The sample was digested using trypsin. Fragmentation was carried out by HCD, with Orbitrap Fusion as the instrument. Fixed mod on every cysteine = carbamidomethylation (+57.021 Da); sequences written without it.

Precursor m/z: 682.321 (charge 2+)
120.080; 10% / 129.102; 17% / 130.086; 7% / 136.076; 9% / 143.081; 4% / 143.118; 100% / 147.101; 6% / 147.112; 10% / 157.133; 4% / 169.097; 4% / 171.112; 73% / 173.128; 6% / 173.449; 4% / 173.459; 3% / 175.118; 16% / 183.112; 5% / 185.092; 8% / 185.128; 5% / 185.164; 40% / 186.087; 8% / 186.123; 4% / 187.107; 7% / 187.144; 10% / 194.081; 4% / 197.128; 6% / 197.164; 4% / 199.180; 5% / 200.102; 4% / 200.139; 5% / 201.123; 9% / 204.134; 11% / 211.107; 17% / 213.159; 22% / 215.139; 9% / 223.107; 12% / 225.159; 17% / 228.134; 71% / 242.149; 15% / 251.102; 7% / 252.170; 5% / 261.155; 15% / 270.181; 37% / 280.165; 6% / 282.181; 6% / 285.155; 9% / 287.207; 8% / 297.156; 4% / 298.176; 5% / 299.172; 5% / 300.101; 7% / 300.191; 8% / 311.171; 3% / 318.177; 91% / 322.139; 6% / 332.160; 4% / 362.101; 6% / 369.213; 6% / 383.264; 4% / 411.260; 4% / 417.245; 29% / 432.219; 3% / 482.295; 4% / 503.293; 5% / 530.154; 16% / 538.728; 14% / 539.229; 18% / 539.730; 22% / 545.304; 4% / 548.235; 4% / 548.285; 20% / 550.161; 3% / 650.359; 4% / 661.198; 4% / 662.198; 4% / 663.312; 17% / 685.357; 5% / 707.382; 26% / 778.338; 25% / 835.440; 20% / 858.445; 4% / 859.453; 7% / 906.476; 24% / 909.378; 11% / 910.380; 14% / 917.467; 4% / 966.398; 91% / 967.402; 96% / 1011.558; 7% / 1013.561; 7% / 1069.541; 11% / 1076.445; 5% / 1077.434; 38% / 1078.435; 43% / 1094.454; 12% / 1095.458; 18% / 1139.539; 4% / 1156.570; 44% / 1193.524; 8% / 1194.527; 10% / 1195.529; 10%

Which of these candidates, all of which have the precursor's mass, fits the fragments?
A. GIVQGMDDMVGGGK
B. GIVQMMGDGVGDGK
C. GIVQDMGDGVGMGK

A
Matched b and y ions: 15 for A, 7 for B and 10 for C.

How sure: secure, 99%
Peak labels: 143.118 a2, 967.402 y10 iso1, 966.398 y10, 318.177 y4, 171.112 b2, 228.134 int. VQ, 1078.435 y11-NH3 iso1, 185.164 int. IV-CO, 1077.434 y11-NH3, 270.181 b3, 417.245 y5, 778.338 y8, 213.159 int. IV, 539.730 y11-H2O 2+ iso2, 548.285 y6, 539.229 y11-H2O 2+ iso1, 663.312 y7, 129.102 y1-H2O, 261.155 y3, 538.728 y11-H2O 2+, 1094.454 y11, 204.134 y2, 909.378 y9, 1195.529 y12 iso2, 147.112 y1, 1194.527 y12 iso1, 285.155 int. VQG, 1193.524 y12, 186.087 int. QG, 130.086 y1-NH3, 187.107 y2-NH3, 362.101 int. MDD, 200.139 int. VQ-CO, 1076.445 y11-H2O, 252.170 b3-H2O, 186.123 y2-H2O, 332.160 y7 2+